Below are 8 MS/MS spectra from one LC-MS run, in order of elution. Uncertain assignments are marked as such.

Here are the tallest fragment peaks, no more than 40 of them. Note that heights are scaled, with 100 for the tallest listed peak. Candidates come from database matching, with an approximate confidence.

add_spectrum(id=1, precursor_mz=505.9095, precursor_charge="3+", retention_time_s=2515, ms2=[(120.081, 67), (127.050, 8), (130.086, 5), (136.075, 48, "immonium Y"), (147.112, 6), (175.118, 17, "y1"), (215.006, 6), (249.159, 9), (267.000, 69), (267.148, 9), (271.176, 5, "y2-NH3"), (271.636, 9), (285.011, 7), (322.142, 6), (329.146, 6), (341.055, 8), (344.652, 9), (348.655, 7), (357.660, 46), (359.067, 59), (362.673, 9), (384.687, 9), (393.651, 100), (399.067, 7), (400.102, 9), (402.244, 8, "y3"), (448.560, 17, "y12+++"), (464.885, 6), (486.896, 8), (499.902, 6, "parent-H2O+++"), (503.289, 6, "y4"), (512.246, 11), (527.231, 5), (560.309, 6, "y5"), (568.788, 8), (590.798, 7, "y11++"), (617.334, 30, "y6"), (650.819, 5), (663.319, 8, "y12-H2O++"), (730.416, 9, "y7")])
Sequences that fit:
1) GDYLAIDLGGTNLR and a potassium ion in place of a proton (+37.956 Da), position not fixed by the fragments [90%]

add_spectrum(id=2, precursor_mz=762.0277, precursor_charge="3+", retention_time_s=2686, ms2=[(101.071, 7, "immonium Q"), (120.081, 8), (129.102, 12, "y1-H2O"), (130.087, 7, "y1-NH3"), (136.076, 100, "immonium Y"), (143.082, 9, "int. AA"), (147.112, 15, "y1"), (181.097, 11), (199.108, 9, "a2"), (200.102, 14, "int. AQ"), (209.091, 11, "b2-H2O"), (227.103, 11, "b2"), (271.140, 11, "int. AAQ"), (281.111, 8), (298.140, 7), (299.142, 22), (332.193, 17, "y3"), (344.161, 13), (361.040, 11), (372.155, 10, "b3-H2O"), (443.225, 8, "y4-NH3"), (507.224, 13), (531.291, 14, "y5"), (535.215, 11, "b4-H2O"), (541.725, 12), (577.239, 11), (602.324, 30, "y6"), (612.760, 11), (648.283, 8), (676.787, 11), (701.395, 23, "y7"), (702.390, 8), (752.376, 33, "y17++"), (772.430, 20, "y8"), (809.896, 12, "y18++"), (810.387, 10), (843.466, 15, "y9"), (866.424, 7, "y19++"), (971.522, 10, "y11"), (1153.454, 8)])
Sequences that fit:
1) EPYYLDPEAAAAGAAAVAAQGQK plus a sodium ion in place of a proton (+21.982 Da), site not determined [90%]

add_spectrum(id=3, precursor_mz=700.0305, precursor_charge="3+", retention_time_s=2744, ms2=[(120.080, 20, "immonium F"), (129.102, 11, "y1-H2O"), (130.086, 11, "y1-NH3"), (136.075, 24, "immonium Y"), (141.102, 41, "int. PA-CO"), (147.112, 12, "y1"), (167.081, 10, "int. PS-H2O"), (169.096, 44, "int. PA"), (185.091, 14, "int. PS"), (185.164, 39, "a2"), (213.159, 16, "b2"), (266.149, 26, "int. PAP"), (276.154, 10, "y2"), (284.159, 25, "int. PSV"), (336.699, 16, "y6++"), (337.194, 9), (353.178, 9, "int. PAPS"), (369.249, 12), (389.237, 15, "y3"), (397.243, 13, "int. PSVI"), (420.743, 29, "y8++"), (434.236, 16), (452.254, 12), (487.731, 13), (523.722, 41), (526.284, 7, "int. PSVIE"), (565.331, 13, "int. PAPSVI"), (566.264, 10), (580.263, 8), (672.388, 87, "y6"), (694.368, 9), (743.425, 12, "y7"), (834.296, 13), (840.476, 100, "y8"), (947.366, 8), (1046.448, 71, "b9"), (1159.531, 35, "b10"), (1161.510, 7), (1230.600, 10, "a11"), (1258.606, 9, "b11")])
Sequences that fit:
1) VLNNAFSYDLVPAPSVIEK with a sodium ion in place of a proton (+21.982 Da); the site is not settled [90%]

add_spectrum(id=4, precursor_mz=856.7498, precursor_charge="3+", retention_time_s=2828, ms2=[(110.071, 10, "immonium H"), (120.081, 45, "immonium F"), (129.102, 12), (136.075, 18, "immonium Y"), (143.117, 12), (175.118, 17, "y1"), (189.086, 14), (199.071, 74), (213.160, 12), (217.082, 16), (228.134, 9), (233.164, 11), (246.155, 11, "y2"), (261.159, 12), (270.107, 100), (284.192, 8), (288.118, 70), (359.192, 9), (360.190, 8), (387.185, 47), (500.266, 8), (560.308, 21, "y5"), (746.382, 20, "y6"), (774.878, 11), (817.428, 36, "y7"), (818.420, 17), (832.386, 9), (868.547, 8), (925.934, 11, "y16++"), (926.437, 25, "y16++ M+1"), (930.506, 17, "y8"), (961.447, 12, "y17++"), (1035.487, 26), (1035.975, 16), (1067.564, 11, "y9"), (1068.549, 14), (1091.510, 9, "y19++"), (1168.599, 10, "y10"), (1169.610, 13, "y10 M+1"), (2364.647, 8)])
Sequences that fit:
1) DAVVLFASTDSEYTHLAWTNVAR selected as M+2 [90%]
Intensity explained: 35%

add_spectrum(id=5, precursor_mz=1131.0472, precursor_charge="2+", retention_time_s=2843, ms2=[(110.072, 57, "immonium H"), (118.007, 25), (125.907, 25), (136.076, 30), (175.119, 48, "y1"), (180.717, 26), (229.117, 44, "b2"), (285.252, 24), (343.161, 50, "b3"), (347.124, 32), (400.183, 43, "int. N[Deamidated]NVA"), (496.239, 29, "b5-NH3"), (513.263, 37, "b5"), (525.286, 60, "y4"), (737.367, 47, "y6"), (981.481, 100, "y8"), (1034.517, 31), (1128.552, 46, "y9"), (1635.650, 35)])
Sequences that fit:
1) LN[Deamidated]NVALSSDAFFPFPDNVHR [85%]
2) LNN[Deamidated]VALSSDAFFPFPDNVHR [5%]
Precursor mass error: -5.1 ppm
Intensity explained: 71%
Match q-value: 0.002

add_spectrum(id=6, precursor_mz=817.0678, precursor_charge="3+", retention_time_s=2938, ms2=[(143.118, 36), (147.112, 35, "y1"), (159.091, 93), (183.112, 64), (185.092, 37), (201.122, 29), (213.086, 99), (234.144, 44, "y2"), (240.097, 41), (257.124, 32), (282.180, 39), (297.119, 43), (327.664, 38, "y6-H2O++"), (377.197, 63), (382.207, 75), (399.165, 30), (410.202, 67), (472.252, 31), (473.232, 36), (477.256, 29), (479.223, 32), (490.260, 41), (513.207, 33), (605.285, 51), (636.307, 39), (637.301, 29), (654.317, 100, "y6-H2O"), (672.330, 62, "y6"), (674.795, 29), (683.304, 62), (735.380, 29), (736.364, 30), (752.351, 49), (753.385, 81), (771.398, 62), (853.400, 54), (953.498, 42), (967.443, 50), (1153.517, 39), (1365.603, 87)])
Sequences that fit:
1) NPVTVTVDENKNGGFFGGFFSSK selected as M+1 [25%]
2) N[Deamidated]PVTVTVDENKNGGFFGGFFSSK [15%]

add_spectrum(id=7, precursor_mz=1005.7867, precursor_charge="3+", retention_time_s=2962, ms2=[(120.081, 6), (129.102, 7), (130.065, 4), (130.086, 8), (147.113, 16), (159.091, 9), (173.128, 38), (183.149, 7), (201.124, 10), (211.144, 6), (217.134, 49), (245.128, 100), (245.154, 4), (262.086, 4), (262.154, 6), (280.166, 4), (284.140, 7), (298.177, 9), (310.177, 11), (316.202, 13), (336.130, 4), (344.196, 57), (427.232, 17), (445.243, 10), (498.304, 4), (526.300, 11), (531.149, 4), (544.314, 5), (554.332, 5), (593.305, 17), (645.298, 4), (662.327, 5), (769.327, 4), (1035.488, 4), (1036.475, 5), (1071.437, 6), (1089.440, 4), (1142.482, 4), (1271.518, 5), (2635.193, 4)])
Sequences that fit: unidentified

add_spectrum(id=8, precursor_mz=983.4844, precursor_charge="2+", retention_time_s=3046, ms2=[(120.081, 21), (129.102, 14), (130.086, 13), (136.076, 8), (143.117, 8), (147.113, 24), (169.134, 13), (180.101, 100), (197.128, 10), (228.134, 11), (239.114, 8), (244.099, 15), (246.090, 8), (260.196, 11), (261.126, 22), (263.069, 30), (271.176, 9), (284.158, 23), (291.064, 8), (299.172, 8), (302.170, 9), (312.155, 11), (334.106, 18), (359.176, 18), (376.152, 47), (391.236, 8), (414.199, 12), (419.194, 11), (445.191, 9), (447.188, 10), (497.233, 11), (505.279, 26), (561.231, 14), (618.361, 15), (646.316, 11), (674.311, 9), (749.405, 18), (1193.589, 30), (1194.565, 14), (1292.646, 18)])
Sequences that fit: unassigned

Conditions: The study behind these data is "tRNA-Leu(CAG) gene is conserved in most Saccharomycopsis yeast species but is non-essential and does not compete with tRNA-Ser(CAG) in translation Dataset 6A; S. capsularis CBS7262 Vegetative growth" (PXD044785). Sampled organism(s): Saccharomycopsis capsularis. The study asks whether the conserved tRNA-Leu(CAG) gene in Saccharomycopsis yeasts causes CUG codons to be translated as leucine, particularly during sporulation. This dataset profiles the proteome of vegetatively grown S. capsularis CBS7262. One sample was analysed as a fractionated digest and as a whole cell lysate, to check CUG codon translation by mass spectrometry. Sample details: strain: CBS7262; material: cells; time: vegetative growth, 3 days; medium: YPD agar. The digest was prepared with trypsin. The mass spectrometer used was Q Exactive, with HCD as the fragmentation method.